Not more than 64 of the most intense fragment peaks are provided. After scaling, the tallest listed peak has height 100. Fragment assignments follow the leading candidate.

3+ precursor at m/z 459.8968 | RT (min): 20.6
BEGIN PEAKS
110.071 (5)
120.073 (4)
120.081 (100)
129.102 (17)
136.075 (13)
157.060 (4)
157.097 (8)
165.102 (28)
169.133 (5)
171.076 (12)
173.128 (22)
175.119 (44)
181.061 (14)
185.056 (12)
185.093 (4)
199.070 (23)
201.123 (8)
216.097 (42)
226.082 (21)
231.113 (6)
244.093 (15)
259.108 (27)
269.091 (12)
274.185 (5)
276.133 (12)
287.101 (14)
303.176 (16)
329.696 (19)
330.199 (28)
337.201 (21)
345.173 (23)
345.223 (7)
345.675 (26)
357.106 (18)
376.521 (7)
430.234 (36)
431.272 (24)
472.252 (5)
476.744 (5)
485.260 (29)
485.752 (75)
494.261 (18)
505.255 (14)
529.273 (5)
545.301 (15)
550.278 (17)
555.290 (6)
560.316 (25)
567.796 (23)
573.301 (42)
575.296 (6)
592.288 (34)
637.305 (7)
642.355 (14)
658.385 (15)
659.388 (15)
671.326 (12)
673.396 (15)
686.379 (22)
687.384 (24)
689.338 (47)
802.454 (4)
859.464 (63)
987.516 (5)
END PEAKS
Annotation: 120.081 imm(F); 485.752 y8-NH3 2+; 859.464 y7; 689.338 precursor 2+; 175.119 y1; 216.097 a2; 430.234 y7 2+; 485.260 y8-H2O 2+; 560.316 y4; 431.272 y3; 567.796 y9 2+; 337.201 y5 2+; 226.082 b2-H2O; 494.261 y8 2+; 303.176 y2; 244.093 b2; 673.396 y5; 276.133 FQ internal; 987.516 y8
Interpretation: NEFQGELEKQR
Assignment confidence: secure
Formula: C58H92N18O21 | Calculated mass: 1376.6684 Da | Precursor mass error: +0.1 ppm | Bond coverage: 8 of 10 | From protein: Golgi membrane protein 1 (GOLM1, Q8NBJ4) | Protein positions: 68-78 | Species: Homo sapiens

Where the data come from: The material is from Homo sapiens. Conditions of this sample: material: urine; clinical group: healthy; extract: protein fraction (ultrafiltration retentate, digested); fraction: fraction 6; method: LC-MS/MS, Q Exactive. Ion dissociation was performed by HCD.